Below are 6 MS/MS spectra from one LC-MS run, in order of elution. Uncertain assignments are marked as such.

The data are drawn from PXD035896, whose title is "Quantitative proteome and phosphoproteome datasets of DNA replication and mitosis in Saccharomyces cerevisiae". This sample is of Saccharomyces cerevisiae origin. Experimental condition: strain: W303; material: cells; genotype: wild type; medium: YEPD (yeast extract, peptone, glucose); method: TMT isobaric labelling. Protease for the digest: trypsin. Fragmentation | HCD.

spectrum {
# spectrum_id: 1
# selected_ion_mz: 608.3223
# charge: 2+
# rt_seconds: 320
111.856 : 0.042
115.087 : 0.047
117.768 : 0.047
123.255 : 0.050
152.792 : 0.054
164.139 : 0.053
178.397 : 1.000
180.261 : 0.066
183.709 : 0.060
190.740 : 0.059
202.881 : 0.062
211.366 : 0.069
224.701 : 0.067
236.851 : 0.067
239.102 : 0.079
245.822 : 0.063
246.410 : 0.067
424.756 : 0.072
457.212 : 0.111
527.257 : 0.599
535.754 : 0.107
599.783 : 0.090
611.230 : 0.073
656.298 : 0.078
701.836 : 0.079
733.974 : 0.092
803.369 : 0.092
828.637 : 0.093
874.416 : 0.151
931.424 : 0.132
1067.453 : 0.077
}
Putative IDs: unidentified
Precursor neutral mass: 1214.630 Da

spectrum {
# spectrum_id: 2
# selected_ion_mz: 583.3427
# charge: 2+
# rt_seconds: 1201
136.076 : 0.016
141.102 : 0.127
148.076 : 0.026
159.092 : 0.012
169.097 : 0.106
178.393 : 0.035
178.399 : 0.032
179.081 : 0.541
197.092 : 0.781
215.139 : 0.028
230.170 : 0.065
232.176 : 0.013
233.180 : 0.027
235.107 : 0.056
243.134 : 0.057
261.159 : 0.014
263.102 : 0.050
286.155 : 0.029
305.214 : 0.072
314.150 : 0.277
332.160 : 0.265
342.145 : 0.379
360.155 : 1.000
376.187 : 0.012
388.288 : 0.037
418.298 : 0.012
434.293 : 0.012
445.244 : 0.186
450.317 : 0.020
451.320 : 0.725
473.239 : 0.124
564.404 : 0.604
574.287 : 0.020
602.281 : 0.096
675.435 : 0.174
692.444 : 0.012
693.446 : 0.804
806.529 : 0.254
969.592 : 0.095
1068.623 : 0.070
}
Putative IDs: unassigned
Precursor neutral mass: 1164.671 Da

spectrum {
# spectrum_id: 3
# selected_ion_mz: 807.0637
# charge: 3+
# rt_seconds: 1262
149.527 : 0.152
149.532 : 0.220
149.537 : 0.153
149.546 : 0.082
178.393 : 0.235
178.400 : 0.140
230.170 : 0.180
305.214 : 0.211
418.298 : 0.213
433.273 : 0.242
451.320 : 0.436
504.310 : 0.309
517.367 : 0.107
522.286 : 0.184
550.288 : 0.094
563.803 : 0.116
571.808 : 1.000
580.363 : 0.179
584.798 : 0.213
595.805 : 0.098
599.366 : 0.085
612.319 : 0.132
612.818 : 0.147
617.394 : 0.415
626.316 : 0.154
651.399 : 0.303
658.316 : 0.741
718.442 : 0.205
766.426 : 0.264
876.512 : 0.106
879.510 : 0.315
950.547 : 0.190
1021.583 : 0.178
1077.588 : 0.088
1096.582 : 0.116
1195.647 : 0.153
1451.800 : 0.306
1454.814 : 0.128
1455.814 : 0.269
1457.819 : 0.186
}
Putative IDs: not identified
Precursor neutral mass: 2418.169 Da

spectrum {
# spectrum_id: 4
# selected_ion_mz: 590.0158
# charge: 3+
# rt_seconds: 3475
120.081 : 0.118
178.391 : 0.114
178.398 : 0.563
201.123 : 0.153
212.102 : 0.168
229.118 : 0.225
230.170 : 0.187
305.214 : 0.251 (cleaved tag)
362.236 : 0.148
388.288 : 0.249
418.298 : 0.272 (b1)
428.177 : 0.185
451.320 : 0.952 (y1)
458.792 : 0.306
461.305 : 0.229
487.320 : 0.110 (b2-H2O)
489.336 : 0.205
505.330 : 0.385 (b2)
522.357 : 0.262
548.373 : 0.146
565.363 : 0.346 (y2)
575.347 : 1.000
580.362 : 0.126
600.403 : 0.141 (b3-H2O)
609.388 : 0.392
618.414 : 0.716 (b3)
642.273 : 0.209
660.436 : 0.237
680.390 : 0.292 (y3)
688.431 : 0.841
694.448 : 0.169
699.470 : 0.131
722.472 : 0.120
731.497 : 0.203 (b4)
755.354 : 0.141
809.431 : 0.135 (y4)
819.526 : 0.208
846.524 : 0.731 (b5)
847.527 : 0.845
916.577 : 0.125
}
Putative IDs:
  [+304.2071]-LSILDLEDNK[+304.2071] (99%)
Modified residues: a TMTpro tag on the N-terminus and a TMTpro tag on K10; Monoisotopic mass: 1767.0275 Da; Precursor mass error: -1.1 ppm; Precursor neutral mass: 1767.026 Da

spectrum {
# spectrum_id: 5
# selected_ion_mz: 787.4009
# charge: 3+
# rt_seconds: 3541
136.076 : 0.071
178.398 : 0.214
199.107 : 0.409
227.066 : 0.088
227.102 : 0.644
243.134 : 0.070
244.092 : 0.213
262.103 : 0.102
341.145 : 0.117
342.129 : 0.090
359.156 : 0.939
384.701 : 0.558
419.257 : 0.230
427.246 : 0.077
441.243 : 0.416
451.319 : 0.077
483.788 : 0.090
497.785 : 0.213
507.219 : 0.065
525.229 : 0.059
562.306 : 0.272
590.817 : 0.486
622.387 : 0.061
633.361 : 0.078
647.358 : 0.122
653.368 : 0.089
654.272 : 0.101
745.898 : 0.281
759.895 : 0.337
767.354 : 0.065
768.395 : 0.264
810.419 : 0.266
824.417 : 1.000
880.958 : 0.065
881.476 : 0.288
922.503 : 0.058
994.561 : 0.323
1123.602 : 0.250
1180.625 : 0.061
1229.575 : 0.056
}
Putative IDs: no peptide assigned
Precursor neutral mass: 2359.181 Da

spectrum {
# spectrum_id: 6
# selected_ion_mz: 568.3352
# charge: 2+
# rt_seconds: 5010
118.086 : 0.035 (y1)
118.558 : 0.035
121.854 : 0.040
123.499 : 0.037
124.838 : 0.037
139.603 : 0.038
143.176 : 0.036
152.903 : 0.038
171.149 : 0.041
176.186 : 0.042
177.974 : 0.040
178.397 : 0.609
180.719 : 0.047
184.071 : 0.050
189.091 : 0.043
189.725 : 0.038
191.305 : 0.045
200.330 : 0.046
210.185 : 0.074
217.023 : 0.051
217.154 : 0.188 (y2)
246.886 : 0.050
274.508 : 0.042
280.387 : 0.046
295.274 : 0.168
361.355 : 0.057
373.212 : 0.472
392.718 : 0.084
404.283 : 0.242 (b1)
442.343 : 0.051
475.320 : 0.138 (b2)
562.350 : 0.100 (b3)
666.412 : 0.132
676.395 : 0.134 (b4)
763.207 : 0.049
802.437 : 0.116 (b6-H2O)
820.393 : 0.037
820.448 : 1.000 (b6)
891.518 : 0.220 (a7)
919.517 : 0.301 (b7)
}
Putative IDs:
  [+304.2071]-VASNSGVVV (95%)
Modified residues: a TMTpro tag on the N-terminus; Monoisotopic mass: 1134.6569 Da; Precursor mass error: -1.0 ppm; Precursor neutral mass: 1134.656 Da